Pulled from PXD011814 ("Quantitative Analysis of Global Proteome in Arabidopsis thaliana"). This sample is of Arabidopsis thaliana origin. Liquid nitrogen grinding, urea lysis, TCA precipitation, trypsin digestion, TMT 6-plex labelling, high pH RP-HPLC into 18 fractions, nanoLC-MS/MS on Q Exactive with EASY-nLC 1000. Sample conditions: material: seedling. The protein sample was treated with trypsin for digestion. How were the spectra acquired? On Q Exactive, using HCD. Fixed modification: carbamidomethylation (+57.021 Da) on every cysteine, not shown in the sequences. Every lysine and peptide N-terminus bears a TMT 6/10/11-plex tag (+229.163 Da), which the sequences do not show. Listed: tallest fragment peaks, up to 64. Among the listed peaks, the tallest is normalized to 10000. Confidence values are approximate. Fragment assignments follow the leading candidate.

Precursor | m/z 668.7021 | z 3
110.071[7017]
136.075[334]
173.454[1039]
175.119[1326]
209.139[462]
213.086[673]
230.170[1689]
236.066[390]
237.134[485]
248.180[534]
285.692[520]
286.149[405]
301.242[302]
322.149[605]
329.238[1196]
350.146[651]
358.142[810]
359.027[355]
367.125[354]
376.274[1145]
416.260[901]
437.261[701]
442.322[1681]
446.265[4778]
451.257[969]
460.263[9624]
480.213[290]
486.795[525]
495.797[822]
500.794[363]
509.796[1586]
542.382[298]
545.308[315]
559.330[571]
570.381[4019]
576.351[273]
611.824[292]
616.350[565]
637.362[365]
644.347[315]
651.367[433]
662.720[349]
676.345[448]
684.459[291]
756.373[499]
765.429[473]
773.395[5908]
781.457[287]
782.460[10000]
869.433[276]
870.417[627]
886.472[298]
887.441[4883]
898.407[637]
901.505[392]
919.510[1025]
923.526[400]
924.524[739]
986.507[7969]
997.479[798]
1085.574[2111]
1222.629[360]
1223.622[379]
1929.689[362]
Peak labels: 175.119 y1 +R | 416.260 y3 +IQ | 545.308 y4 +E | 676.345 y5 +M | 773.395 y6 +P | 887.441 y7 +N | 986.507 y8 +V | 1085.574 y9 +V | 1222.629 y10 +H | 611.824 y10^2 | 329.238 b1 +V | 442.322 b2 +I | 570.381 b3 +Q | 782.460 b5 +PD | 919.510 b6 +H | 460.263 b6^2 | 509.796 b7^2 +V | 559.330 b8^2 +V | 616.350 b9^2 +N | 286.149 y2-NH3 | 756.373 y6-NH3 | 869.433 y7-H2O | 870.417 y7-NH3 | 765.429 b5-NH3 | 901.505 b6-H2O | 451.257 b6-H2O^2 | 500.794 b7-H2O^2 | 301.242 a1 | 542.382 a3 | 209.139 internal-HV-CO | 213.086 internal-PD | 237.134 internal-HV | 350.146 internal-PDH | 358.142 internal-PME | 110.071 H immonium | 230.170 cleaved tag | 1223.622 y10 iso1
Possible identities:
- VIQPDHVVNPMEIQR	99%
Modifications: only the fixed ones
Chemical formula: C85[13C]4H147N24[15N]O25S
Monoisotopic mass: 2003.0825 Da
Intensity explained: 80%
Bonds covered: 12 of 14
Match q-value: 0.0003
Observed mass: 2003.084 Da
Residues whose order the peaks leave open: P4-D5, I13-Q14